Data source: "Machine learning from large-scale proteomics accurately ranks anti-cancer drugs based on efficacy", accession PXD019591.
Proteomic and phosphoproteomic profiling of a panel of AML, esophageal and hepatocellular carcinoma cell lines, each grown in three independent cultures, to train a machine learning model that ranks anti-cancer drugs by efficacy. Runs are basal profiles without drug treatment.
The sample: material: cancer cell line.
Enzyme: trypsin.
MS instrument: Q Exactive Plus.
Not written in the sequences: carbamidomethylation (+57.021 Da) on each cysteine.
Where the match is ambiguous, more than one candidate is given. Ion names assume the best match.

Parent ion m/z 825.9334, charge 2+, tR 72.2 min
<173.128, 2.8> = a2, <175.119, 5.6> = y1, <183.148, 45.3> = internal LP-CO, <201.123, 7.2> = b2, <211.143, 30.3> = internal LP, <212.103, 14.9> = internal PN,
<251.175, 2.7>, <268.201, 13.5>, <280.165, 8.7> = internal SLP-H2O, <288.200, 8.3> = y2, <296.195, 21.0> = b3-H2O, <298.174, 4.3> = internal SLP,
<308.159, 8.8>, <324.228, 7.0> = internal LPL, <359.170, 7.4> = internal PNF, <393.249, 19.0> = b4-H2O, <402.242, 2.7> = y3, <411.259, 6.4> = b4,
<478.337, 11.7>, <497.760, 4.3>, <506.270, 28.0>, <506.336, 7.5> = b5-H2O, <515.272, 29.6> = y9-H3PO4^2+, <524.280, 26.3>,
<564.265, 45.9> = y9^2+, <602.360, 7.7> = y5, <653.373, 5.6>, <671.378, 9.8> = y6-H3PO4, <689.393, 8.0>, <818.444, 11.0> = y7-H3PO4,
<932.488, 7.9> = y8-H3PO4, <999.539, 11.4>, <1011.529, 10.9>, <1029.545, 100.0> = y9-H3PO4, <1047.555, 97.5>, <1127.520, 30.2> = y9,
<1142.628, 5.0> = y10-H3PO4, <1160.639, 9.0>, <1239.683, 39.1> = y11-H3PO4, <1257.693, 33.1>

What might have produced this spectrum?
{"ISLPLPNFS[Phospho]SLNLR": "fairly confident"}

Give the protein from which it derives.
Vimentin (VIM, P08670), residues 411 to 424.

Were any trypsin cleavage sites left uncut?
Count: 0.

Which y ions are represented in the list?
y1, y2, y3, y5 and y9.

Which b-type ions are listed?
b2 and b4.